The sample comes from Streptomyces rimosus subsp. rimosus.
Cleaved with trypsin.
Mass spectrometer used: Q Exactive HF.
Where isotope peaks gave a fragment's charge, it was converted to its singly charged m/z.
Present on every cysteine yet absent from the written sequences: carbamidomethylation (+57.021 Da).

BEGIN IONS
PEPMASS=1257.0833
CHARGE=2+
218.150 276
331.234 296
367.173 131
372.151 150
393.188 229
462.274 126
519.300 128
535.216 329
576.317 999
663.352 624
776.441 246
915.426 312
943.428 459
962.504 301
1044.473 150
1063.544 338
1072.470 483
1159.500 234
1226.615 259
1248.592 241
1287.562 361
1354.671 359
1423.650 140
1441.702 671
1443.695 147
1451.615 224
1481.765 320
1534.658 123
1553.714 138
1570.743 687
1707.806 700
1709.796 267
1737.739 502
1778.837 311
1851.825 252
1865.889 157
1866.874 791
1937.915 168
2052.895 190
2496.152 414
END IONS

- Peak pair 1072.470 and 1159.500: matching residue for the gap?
  The spacing of 87.030 matches serine (S), whose residue mass is 87.032.

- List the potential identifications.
  YGAQDISAHESGAYTGEISGGMLAK
Assignment confidence: 99%

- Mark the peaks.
  218.15 y2
331.23 y3
462.27 y4
519.30 y5
576.32 y6
663.35 y7
776.44 y8
962.50 y10
1063.54 y11
1226.62 y12
1354.67 y14
1441.70 y15
1570.74 y16
1707.81 y17
1778.84 y18
1865.89 y19
535.22 b5
943.43 b9
1072.47 b10
1159.50 b11
1287.56 b13
1737.74 b17
1553.71 y16-NH3
1534.66 b15-NH3
1044.47 a10
372.15 internal-GAQD